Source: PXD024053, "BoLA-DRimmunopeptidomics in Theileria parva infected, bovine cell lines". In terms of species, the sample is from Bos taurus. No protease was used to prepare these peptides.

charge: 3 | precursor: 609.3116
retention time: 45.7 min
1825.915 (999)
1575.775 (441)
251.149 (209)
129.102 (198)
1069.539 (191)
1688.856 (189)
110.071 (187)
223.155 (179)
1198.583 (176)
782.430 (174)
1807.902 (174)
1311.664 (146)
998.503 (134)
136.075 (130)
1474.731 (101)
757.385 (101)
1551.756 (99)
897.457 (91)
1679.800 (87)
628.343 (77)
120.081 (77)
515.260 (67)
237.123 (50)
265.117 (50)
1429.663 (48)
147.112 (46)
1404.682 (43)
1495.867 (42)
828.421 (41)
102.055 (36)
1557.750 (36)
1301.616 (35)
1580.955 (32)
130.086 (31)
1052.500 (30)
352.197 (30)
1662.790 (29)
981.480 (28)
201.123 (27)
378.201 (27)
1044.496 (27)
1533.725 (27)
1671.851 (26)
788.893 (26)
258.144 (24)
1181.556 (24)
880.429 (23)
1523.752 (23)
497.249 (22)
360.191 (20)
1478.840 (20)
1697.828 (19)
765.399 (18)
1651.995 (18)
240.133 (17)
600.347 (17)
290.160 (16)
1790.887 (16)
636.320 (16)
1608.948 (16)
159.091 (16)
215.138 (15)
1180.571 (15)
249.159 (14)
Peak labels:
- 515.260: y(4)
- 828.421: y(7)
- 1044.496: y(9)
- 628.343: b(6)
- 782.430: b(8)
- 998.503: b(10)
- 1198.583: b(12)
- 1311.664: b(13)
- 497.249: y(4)-H2O
- 765.399: b(8)-NH3
- 981.480: b(10)-NH3
- 1180.571: b(12)-H2O
- 1181.556: b(12)-NH3
- 600.347: a(6)
- 1825.915: p
- 102.055: E immonium
Assignment: DVSVRAPGCLEALRDPQ
Estimated probability: 55%
Competing matches: DVSVRAPGCLAELRDPQ, probability 10%; IHTYELNETAKQHEL, probability 5%
Neutral mass: 1824.913 Da